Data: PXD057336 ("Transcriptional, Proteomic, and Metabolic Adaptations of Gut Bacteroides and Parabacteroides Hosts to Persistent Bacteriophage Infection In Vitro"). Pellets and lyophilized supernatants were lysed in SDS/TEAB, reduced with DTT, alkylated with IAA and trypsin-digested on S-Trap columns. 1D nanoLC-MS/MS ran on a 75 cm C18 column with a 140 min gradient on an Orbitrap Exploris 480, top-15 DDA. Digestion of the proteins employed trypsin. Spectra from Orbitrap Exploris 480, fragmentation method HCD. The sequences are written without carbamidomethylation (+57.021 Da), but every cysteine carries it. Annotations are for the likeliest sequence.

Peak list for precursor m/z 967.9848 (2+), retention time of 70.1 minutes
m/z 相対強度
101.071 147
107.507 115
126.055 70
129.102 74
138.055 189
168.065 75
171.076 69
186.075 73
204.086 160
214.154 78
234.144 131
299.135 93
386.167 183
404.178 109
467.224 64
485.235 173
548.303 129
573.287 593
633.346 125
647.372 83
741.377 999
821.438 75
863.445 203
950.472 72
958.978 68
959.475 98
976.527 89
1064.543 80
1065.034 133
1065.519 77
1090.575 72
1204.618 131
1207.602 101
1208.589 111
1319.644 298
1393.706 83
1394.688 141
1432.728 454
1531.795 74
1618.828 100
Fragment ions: {"y2": 234.144, "y5": 548.303, "y6": 647.372, "y8": 863.445, "y9": 976.527, "y10": 1090.575, "y11": 1204.618, "y12": 1319.644, "y13": 1432.728, "y14": 1531.795, "y15": 1618.828, "b4": 404.178, "y1-H2O": 129.102, "b2-H2O": 171.076, "b3-H2O": 299.135, "b4-H2O": 386.167, "b5-H2O": 485.235, "parent-H2O++": 958.978, "parent-NH3++": 959.475, "Q immonium": 101.071}
ID: STQSVLDNNLSEVNSISK
Confidence in the match: 99%
Runners-up: -
Mods: none; Molecular formula: C79H135N23O33; Calculated monoisotopic mass: 1933.9593 Da; Mass error: -2.2 ppm; Bonds covered: 11 of 17